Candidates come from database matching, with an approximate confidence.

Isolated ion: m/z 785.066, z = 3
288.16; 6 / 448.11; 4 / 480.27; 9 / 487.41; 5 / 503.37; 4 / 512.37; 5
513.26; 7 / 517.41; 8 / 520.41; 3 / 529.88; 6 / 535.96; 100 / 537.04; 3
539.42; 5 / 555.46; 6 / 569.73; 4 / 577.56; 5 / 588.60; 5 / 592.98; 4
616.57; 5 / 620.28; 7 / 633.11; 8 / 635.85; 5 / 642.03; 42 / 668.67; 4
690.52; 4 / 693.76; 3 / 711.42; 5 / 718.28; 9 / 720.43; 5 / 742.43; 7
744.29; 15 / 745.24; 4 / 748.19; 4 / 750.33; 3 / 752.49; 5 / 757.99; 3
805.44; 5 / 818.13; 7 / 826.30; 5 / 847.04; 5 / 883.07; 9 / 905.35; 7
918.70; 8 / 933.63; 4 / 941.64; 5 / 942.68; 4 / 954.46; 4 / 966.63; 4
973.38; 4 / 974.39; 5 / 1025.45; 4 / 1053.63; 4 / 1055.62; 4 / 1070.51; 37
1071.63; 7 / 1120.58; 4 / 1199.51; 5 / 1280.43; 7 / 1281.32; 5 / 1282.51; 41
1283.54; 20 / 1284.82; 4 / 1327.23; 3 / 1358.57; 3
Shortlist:
1. RATASEQPLAQEPPASGGSPATTK selected as M+1	80%
2. RATASEQPLAQ[+0.9840]EPPASGGSPATTK	10%
The 1 Da shift has two readings: isotope or deamidation.
From protein: Ladinin-1 (LAD1, O00515)
Neutral mass: 2352.176 Da (M+1 peak)
Marked peaks for the leading candidate: 517.41: y5, 535.96: y12^2+, 633.11: b12-18^2+ or b12-17^2+, 642.03: b12^2+, 718.28: y8, 744.29: b7, 745.24: b7 13C, 805.44: y9, 933.63: y19^2+, 954.46: b9, 973.38: y11, 1025.45: b10, 1070.51: y12, 1071.63: y12 13C, 1199.51: y13, 1282.51: b12, 1283.54: b12 13C

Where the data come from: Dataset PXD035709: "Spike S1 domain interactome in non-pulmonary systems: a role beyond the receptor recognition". The sample under study is from Homo sapiens. Mem-PER membrane protein extraction; S1-Fc pulldown on Dynabeads protein G with a pre-clearing bead control; SDS elution; S-Trap tryptic digestion; nanoLC C18 260 min gradient, LTQ Orbitrap XL, DDA top10 CID. Sample details: strain: HK-2 (kidney); material: cell membrane protein extract; treatment: pre-clearing control (naked protein G beads); extract: protein G bead eluate (5% SDS). Digestion was done with trypsin. Fragment ions were generated by CID. The fragment scans are low resolution (about ±0.5 m/z).